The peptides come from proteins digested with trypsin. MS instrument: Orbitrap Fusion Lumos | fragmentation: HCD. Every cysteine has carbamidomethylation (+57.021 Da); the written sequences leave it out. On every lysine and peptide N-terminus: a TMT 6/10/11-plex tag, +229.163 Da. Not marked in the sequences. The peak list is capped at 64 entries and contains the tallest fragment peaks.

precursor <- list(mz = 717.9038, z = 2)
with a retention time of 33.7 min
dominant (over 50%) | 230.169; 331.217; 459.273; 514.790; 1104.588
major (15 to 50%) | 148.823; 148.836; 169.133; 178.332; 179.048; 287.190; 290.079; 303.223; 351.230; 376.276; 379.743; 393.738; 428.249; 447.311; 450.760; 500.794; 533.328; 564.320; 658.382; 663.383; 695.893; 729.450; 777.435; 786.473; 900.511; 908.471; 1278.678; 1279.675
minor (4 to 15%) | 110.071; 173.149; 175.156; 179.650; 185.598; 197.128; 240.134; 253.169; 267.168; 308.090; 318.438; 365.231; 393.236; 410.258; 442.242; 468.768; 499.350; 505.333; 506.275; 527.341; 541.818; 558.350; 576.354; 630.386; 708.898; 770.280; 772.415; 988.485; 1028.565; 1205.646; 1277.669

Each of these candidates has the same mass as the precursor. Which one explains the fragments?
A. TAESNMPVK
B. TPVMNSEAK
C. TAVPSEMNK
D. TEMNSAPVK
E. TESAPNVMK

Candidate B.

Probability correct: 99%
Peaks accounted for: 376.276 -> y_1; 447.311 -> y_2; 576.354 -> y_3; 663.383 -> y_4; 777.435 -> y_5; 908.471 -> y_6; 1104.588 -> y_8; 331.217 -> b_1; 527.341 -> b_3; 658.382 -> b_4; 772.415 -> b_5; 988.485 -> b_7; 558.350 -> y_3-18; 410.258 -> b_2-18; 303.223 -> a_1; 499.350 -> a_3; 630.386 -> a_4; 708.898 -> parent-18^2; 230.169 -> cleaved tag